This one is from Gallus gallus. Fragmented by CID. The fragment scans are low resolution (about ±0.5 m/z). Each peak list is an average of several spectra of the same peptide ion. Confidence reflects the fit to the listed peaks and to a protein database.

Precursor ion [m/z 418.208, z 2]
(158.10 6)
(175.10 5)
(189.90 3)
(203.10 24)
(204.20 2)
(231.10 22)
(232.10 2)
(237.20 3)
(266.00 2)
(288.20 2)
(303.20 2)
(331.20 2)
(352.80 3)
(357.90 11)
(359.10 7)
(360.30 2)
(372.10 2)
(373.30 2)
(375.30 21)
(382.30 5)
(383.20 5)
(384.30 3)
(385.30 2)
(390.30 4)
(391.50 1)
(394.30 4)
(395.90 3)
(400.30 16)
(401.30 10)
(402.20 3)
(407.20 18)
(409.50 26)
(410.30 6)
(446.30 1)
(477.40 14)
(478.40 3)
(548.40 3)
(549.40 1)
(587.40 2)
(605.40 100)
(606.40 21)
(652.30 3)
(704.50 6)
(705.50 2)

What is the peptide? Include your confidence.
MVGASSQR (99%)

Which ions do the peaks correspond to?
y1 (175.10); y3 (390.30); y4 (477.40); y5 (548.40); y6 (605.40); y7 (704.50); y7²⁺ (352.80); b2 (231.10); b3 (288.20); y1-NH3 (158.10); a2 (203.10); prec-H2O²⁺ (409.50); y4 M+1 (478.40); y5 M+1 (549.40); y6 M+1 (606.40); y7 M+1 (705.50)

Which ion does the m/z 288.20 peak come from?
It is b3 at m/z 288.20: the first 3 residues (MVG), charge 1+.